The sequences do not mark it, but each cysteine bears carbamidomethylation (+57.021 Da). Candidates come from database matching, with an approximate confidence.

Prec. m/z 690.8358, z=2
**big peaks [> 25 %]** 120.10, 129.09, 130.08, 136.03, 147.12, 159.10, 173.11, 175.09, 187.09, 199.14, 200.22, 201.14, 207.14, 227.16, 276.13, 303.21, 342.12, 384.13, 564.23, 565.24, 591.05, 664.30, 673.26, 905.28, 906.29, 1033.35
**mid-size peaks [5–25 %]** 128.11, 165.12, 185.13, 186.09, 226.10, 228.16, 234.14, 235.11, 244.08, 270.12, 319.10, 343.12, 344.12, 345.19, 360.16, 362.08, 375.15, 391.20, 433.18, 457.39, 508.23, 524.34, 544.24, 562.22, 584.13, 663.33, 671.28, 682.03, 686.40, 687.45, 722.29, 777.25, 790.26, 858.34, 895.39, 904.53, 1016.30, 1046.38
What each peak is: y1+ 147.12, y2+ 234.14, y3+ 362.08, y4+ 433.18, y5+ 562.22, y7+ 790.26, y8+ 905.28, y9+ 1033.35, b2+ 201.14, b5+ 591.05, y1-H2O+ 129.09, y5-H2O+ 544.24, y9-NH3+ 1016.30, a2+ 173.11, b6-NH3+ or y6-H2O+ 673.26, parent-H2O++ 682.03, F immonium 120.10, y8+ iso1 906.29
Peptide call: SLFQDVEEAQSK
Estimated confidence: confident, 99%
Theoretical neutral mass: 1379.6569 Da | Error: +0.1 ppm | Matched intensity: 35% | Bond coverage: 9 of 11 | Observed mass: 1379.657 Da | Order not fixed by the main ion series: S1-L2, V6-E7

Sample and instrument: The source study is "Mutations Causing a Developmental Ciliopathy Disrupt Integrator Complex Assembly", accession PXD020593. Species in the dataset: Drosophila melanogaster and Homo sapiens. Sample details: strain: S2. Digestion: trypsin. Instrument = Orbitrap Fusion. The fragment scans are low resolution (about ±0.5 m/z).